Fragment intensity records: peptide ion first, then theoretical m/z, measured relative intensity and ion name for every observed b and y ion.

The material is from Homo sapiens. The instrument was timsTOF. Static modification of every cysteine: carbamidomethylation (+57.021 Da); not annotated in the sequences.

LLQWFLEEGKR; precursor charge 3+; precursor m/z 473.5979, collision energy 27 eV
[878.4730, 100] [y7+]
[489.2780, 66] [y4+]
[618.3206, 56] [y5+]
[439.7402, 44] [y7++]
[731.4046, 41] [y6+]
[360.2354, 38] [y3+]
[596.8091, 22] [y9++]
[1064.5524, 19] [y8+]

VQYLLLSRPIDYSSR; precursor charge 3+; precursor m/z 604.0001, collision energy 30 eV
[791.9330, 100] [y13++]
[855.9623, 56] [y14++]
[512.2463, 52] [y4+]
[710.4014, 48] [y12++]
[653.8593, 18] [y11++]
[817.4818, 18] [b7+]
[837.4101, 14] [y7+]

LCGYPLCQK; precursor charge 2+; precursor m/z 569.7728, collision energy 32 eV
[645.3389, 100] [y5+]
[435.2020, 29] [y3+]
[808.4022, 27] [y6+]
[704.3436, 25] [b6+]
[865.4236, 23] [y7+]
[1025.4543, 23] [y8+]
[591.2595, 19] [b5+]
[331.1435, 17] [b3+]
[548.2861, 11] [y4+]

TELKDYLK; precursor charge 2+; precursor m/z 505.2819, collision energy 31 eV
[779.4662, 100] [y6+]
[666.3821, 77] [y5+]
[423.2602, 70] [y3+]
[587.3035, 51] [b5+]
[908.5088, 47] [y7+]
[538.2872, 36] [y4+]
[750.3668, 36] [b6+]
[863.4509, 32] [b7+]

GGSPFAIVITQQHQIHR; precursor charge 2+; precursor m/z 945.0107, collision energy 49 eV
[425.2619, 100] [y3+]
[1259.6968, 77] [y10+]
[517.2405, 52] [b6+]
[446.2034, 40] [b5+]
[1372.7808, 36] [y11+]
[842.4771, 34] [b9+]
[946.4966, 31] [y7+]
[630.3246, 29] [b7+]
[818.4380, 20] [y6+]
[1047.5443, 18] [y8+]
[553.3205, 17] [y4+]
[690.3794, 16] [y5+]
[729.3930, 10] [b8+]
[1160.6283, 7] [y9+]

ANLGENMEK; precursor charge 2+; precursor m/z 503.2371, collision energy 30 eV
[707.3029, 100] [y6+]
[820.3869, 68] [y7+]
[407.1959, 52] [y3+]
[276.1554, 49] [y2+]
[521.2388, 42] [y4+]
[650.2814, 34] [y5+]
[485.2354, 29] [b5+]
[934.4299, 21] [y8+]

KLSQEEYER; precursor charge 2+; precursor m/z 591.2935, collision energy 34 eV
[467.2249, 100] [y3+]
[940.4007, 68] [y7+]
[725.3101, 53] [y5+]
[1053.4847, 41] [y8+]
[304.1616, 40] [y2+]
[853.3687, 36] [y6+]
[1007.4680, 35] [b8+]
[715.3621, 30] [b6+]
[596.2675, 9] [y4+]